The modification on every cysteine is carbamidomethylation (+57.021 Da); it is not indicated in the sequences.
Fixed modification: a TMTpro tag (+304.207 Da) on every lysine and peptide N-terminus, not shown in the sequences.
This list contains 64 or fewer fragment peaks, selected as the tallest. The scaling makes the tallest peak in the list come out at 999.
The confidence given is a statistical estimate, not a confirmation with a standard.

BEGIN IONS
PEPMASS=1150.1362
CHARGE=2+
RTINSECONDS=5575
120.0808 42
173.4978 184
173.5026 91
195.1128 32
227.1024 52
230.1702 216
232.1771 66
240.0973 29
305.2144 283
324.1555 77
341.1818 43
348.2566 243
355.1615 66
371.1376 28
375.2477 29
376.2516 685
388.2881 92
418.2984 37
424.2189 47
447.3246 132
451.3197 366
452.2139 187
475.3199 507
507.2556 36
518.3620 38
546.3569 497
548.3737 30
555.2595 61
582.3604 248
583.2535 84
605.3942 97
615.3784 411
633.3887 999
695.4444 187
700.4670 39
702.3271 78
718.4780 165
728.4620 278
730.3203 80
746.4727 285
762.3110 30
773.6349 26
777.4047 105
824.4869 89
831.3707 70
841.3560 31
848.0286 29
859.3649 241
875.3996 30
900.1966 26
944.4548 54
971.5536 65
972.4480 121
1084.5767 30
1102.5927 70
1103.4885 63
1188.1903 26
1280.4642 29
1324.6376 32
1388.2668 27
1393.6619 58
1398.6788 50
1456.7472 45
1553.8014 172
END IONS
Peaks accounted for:
120.08 Imm-F
195.11 PP internal
227.10 PE internal
305.21 cleaved tag
324.16 PPE internal
348.26 a1
355.16 PEQ internal
376.25 b1
447.32 a2
451.32 y1
452.21 PPEQ internal
475.32 b2
518.36 a3
546.36 b3
582.36 y2
583.25 PPEQM internal
605.39 a4
615.38 b4-H2O
633.39 b4
695.44 y3
718.48 a5
728.46 b5-H2O
730.32 PPEQMF internal
746.47 b5
762.31 PEQMFE internal
777.40 y10(2+)
824.49 y4
971.55 y5
1084.58 y6-H2O
1102.59 y6
1456.75 y9
1553.80 y10
Top hit: AVASLPPEQMFELMK (almost certain)
PTMs: only the fixed ones; Calculated mass: 2298.2613 Da; Mass error: -1.5 ppm; Explained intensity: 77%; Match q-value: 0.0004; Residues the ladder does not order: P7-Q9

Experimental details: Biological source: Rattus norvegicus. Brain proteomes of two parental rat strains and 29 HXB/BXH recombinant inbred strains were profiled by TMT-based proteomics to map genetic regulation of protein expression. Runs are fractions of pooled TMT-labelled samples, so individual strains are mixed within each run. The enzyme used for digestion was trypsin. The spectra come from Orbitrap Fusion, and fragmentation was by HCD.